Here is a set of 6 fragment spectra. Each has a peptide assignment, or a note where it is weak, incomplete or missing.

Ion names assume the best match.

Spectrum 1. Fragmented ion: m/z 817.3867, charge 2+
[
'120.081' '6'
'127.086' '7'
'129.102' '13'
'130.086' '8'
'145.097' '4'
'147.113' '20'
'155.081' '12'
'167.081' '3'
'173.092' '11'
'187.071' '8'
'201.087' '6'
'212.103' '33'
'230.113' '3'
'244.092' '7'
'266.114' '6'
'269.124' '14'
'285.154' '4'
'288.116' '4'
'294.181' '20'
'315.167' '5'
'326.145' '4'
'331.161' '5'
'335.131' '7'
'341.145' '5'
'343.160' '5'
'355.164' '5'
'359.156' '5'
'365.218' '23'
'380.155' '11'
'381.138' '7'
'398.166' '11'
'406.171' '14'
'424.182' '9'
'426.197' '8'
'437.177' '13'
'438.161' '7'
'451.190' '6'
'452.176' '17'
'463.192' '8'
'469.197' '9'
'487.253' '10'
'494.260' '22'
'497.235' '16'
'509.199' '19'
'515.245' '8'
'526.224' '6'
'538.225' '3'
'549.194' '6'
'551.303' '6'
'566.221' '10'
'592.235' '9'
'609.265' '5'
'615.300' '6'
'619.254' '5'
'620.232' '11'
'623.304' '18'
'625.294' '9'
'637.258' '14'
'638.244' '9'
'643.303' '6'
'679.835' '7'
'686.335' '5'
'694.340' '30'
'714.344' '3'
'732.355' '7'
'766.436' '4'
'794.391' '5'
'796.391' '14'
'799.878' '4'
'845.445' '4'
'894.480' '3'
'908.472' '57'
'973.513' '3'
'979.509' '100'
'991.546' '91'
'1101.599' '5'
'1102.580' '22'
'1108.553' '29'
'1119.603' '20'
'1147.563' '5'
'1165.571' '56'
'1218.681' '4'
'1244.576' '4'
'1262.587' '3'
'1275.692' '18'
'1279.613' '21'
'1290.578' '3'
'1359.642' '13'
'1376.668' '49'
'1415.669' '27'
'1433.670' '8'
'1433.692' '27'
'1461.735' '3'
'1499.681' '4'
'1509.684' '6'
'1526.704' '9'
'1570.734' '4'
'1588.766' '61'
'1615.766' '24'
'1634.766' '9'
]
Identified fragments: 147.11 is y1 | 294.18 is y2 | 365.22 is y3 | 494.26 is y4 | 623.30 is y5 | 694.34 is y6 | 908.47 is y8 | 979.51 is y9 | 1108.55 is y10 | 1165.57 is y11 | 1279.61 is y12 | 1376.67 is y13 | 1433.69 is y14 | 201.09 is b2 | 355.16 is b4 | 526.22 is b6 | 129.10 is y1-H2O | 130.09 is y1-NH3 | 1147.56 is y11-H2O | 1262.59 is y12-NH3 | 1359.64 is y13-NH3 | 679.84 is y13-H2O 2+ | 1415.67 is y14-H2O | 451.19 is b5-H2O | 452.18 is b5-NH3 | 509.20 is b6-NH3 | 637.26 is b7-H2O | 638.24 is b7-NH3 | 173.09 is a2 | 230.11 is a3 | 127.09 is int GP-CO | 155.08 is int GP | 187.07 is int GE | 212.10 is int PN | 269.12 is int GPN | 326.15 is int GPNG | 398.17 is int PNGE | 120.08 is imm F
Candidate: [+27.9949]-ATGPNGEALTAEEAFK
Conf.: 0.40
Also possible: AT[+27.9949]GPNGEALTAEEAFK, probability 0.30
The doubt is over which residue is modified.

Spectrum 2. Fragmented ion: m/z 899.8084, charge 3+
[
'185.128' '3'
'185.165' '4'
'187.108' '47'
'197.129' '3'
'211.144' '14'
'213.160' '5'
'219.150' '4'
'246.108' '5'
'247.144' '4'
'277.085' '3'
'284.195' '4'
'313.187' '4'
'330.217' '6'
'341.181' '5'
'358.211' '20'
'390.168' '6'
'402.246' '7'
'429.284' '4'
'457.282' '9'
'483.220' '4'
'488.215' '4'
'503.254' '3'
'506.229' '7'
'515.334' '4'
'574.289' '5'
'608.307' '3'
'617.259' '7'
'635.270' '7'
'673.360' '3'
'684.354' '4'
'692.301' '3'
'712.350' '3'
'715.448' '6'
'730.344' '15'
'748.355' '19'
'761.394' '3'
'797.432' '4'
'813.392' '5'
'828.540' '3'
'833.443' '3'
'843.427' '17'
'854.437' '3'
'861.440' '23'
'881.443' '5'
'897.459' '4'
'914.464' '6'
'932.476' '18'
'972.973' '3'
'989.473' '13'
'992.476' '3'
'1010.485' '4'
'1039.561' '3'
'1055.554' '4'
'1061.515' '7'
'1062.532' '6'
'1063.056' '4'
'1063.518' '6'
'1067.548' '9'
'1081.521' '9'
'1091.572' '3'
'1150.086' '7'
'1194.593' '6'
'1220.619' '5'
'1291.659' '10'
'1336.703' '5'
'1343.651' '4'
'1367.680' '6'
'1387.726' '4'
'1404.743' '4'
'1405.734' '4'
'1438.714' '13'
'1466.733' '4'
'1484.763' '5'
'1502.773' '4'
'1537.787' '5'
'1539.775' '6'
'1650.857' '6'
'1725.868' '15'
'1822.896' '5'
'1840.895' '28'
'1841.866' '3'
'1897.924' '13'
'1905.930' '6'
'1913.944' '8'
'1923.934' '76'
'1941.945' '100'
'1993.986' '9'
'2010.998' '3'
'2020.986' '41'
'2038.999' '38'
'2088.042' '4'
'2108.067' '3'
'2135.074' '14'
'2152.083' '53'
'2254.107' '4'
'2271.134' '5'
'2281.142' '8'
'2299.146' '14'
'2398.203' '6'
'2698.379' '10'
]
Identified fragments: no assignments
Candidate: unknown

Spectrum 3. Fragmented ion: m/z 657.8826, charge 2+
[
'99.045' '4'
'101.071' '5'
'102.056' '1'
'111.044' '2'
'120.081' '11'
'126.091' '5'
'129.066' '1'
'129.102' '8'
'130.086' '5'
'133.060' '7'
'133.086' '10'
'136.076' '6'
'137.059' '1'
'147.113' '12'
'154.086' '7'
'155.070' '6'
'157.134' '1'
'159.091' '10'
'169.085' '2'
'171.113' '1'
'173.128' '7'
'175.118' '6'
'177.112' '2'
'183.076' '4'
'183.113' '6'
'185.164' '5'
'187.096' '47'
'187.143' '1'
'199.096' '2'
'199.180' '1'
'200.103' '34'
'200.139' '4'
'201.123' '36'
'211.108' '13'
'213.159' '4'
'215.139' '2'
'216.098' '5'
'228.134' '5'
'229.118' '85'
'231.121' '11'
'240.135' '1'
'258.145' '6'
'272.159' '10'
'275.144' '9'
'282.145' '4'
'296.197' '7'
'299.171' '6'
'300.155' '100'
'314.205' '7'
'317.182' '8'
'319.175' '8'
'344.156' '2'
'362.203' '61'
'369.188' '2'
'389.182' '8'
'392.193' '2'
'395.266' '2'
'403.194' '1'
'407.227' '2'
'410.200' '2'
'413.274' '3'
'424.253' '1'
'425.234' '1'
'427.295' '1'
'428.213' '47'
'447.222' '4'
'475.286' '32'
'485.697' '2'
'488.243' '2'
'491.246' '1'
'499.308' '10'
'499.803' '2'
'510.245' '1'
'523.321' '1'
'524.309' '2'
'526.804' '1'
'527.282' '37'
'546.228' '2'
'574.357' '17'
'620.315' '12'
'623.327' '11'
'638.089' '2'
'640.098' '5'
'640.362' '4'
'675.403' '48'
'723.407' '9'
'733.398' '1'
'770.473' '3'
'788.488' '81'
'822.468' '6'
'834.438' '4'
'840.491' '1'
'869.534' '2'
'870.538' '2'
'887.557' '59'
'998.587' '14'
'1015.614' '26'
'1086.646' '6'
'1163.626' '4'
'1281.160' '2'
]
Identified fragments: 147.11 is y1 | 362.20 is y3 | 475.29 is y4 | 574.36 is y5 | 675.40 is y6 | 788.49 is y7 | 887.56 is y8 | 1015.61 is y9 | 1086.65 is y10 | 229.12 is b2 | 300.16 is b3 | 428.21 is b4 | 527.28 is b5 | 640.36 is b6 | 129.10 is y1-H2O | 130.09 is y1-NH3 | 258.15 is y2-NH3 | 770.47 is y7-H2O | 998.59 is y9-NH3 | 499.31 is y9-H2O 2+ | 211.11 is b2-H2O | 282.15 is b3-H2O | 410.20 is b4-H2O | 723.41 is b7-H2O | 822.47 is b8-H2O | 201.12 is a2 | 272.16 is a3 | 185.16 is int VL-CO | 187.14 is int LT-CO | 200.10 is int AQ | 200.14 is int QV-CO | 213.16 is int VL | 215.14 is int LT | 216.10 is int SQ | 228.13 is int QV | 296.20 is int VLT-H2O | 299.17 is int AQV | 314.21 is int VLT | 413.27 is int VLTV | 427.30 is int LTVI | 101.07 is imm Q
Candidate: [+27.9949]-SIAQVLTVISQK
Conf.: 0.85
Also possible: S[+27.9949]IAQVLTVISQK, probability 0.05
The doubt is over which residue is modified.

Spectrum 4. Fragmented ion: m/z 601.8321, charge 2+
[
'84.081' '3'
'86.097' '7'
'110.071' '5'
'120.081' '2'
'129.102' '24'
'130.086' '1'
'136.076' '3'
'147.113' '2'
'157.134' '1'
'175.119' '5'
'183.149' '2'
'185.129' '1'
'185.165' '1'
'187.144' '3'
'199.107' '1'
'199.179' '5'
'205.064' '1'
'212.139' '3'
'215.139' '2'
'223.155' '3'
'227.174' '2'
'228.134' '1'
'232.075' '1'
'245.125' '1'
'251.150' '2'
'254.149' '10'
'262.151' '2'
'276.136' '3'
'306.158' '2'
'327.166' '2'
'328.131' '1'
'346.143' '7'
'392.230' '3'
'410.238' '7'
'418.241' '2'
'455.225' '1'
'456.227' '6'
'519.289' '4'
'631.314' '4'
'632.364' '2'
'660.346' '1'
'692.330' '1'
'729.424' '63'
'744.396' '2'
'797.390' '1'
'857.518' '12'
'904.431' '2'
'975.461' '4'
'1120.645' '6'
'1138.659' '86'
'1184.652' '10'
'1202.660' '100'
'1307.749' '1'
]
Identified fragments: 175.12 is y1 | 262.15 is y2 | 418.24 is y4 | 519.29 is y5 | 729.42 is y7 | 857.52 is y8 | 199.11 is b2 | 346.14 is b3 | 245.13 is y2-NH3 | 328.13 is b3-H2O | 410.24 is b4-CH4SO | 456.23 is b4-H2O | 1202.66 is precursor | 84.08 is imm K-NH3 | 86.10 is imm L/I
Candidate: [+27.9949]-LGM[+15.9949]KPITGVSR
Conf.: 0.85

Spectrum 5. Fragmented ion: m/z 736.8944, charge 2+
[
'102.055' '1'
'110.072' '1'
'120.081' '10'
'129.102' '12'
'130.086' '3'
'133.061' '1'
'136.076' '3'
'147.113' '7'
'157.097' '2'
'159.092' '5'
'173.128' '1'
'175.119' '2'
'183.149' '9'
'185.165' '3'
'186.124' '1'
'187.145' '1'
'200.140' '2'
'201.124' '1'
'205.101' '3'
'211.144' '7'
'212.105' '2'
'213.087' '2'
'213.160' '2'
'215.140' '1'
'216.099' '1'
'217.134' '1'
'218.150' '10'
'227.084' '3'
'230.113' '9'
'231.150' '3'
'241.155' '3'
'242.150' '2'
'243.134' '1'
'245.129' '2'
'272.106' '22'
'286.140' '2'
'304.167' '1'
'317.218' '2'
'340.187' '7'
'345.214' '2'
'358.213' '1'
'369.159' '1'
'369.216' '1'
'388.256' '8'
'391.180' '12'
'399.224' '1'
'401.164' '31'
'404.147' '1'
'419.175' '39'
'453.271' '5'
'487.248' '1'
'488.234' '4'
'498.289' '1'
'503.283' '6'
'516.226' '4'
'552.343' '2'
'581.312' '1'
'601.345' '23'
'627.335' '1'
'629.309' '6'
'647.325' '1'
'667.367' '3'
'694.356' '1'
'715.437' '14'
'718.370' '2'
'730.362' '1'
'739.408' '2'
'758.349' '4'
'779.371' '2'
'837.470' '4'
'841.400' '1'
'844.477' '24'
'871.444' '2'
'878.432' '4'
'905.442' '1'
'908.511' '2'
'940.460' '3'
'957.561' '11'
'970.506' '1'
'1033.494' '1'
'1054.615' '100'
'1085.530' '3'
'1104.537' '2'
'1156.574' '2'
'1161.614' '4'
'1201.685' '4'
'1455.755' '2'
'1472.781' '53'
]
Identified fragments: 147.11 is y1 | 218.15 is y2 | 317.22 is y3 | 388.26 is y4 | 503.28 is y5 | 715.44 is y7 | 844.48 is y8 | 957.56 is y9 | 1054.62 is y10 | 1201.69 is y11 | 601.35 is y11 2+ | 272.11 is b2 | 419.18 is b3 | 516.23 is b4 | 629.31 is b5 | 758.35 is b6 | 871.44 is b7 | 970.51 is b8 | 1085.53 is b9 | 1156.57 is b10 | 129.10 is y1-H2O | 130.09 is y1-NH3 | 200.14 is y2-H2O | 201.12 is y2-NH3 | 401.16 is b3-H2O | 391.18 is a3 | 488.23 is a4 | 730.36 is a6 | 1472.78 is precursor | 183.15 is int PL-CO | 185.17 is int IV-CO | 211.14 is int PL | 213.16 is int IV | 215.14 is int LE-CO | 217.13 is int FP-CO | 242.15 is int AVA | 243.13 is int LE | 245.13 is int FP | 286.14 is int VDA | 340.19 is int PLE | 358.21 is int FPL | 399.22 is int IVDA | 453.27 is int PLEI | 552.34 is int PLEIV | 667.37 is int PLEIVD | 102.06 is imm E | 120.08 is imm F
Candidate: C[+39.9949]KFPLEIVDAVAK
Conf.: 0.75

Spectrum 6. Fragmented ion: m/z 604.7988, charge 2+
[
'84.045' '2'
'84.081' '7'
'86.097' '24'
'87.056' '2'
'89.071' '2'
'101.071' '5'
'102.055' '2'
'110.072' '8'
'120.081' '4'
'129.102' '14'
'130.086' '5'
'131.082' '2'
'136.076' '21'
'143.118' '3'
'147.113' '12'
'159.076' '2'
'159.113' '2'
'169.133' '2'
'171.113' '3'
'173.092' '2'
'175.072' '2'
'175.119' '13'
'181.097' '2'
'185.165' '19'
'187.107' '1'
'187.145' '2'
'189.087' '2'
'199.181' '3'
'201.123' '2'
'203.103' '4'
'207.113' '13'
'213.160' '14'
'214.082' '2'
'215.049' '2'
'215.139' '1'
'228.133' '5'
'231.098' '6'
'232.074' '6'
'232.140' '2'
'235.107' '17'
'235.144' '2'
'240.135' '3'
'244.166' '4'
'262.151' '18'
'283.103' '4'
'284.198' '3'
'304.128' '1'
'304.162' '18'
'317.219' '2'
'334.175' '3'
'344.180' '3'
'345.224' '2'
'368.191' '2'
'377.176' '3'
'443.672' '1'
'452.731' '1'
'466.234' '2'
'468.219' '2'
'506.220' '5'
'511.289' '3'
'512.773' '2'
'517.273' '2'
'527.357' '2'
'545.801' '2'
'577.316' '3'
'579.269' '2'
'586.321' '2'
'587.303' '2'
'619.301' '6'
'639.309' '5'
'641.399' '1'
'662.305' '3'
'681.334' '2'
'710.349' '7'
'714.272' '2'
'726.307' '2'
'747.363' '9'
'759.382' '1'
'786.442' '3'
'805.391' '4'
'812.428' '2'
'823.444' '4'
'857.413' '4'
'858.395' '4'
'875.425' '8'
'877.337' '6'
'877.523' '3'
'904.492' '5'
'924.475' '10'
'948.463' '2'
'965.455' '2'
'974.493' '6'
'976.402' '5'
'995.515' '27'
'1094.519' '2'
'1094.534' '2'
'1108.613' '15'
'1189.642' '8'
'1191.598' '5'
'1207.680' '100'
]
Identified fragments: 175.12 is y1 | 262.15 is y2 | 377.18 is y3 | 506.22 is y4 | 619.30 is y5 | 747.36 is y6 | 875.43 is y7 | 974.49 is y8 | 235.11 is b2 | 334.18 is b3 | 857.41 is y7-H2O | 858.40 is y7-NH3 | 207.11 is a2 | 84.05 is imm E-H2O | 86.10 is imm L/I | 101.07 is imm Q | 102.06 is imm E | 136.08 is imm Y
Candidate: AYVQQLES[+27.9949]SR
Conf.: 0.80
Also possible: AYVQQLESS[+27.9949]R, probability 0.10
The doubt is over which residue is modified.

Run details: Organism(s): Arabidopsis thaliana. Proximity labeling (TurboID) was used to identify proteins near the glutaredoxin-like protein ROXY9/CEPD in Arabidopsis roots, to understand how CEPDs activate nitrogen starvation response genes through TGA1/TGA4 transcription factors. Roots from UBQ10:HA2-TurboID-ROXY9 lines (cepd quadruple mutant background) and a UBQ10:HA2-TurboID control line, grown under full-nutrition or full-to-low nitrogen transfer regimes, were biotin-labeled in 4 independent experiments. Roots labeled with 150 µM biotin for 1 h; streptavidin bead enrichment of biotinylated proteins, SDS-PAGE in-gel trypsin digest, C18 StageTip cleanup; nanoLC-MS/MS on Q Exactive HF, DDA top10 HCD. Digestion of the proteins employed trypsin. The data come from Q Exactive HF. Fragment peaks have been charge-reduced to 1+ wherever their charge could be determined.